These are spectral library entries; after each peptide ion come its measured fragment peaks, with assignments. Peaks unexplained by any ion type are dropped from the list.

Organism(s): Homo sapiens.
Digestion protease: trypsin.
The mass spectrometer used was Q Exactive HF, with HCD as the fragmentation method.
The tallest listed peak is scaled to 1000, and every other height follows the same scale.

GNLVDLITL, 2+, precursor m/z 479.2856
74.061 (495) T immonium
86.097 (1000) L/I immonium
132.102 (417) y1
172.072 (493) b2
215.139 (161) y2-H2O
229.119 (47) internal DL
233.150 (446) y2
285.155 (93) b3
328.186 (68) internal LVD
Match confidence: 99%

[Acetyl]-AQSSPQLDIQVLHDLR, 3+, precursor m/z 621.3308
175.119 (260) y1
198.124 (154) internal PQ-CO
226.118 (779) internal PQ
242.113 (406) b2
242.150 (82) internal QL
288.203 (1000) y2
311.135 (449) b3-H2O
313.149 (57) internal SPQ
339.203 (178) internal PQL
357.174 (58) internal QLD
398.167 (156) b4-H2O
403.230 (265) y3
454.228 (335) internal PQLD
540.286 (507) y4
611.358 (66) y10 2+
653.369 (490) y5
666.369 (63) y11-H2O 2+
666.867 (63) y11-NH3 2+
667.370 (76) y11-NH3 2+ iso1
723.907 (544) y12 2+
752.436 (476) y6
863.477 (85) y7-NH3
880.497 (597) y7
993.586 (390) y8
1108.615 (756) y9
1221.699 (653) y10
Match confidence: 99%